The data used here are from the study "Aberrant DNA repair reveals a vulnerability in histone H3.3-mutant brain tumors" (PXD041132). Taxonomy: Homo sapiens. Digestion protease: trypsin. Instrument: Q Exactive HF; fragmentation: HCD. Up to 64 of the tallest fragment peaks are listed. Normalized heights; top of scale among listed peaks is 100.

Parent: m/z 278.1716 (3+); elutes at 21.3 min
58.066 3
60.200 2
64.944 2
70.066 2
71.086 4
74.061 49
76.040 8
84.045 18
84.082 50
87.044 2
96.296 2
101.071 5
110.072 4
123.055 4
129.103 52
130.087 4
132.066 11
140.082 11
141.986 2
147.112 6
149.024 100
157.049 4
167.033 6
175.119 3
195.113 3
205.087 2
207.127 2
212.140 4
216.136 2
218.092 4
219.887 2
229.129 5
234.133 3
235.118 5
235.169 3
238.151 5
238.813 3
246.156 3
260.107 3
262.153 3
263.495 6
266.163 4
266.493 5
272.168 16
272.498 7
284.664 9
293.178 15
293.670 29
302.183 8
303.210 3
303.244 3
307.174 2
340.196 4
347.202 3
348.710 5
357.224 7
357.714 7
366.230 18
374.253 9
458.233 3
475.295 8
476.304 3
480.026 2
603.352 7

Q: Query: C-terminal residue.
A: Lysine (K)

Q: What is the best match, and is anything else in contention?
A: TKQTARK
Posterior probability: 99%

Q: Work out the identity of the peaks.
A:
129.103  y1-H2O
84.082  imm(K-NH3)
74.061  y1++
293.670  y5-NH3++
84.045  imm(Q-NH3)
366.230  y6++
272.168  p-H2O+++
293.178  y5-H2O++
374.253  y3
475.295  y4
302.183  y5++
272.498  p-NH3+++
603.352  y5
357.714  y6-NH3++
357.224  y3-NH3
147.112  y1
101.071  imm(Q)
238.151  y4++
130.087  y1-NH3
212.140  b2-H2O
340.196  b3-H2O
303.210  y2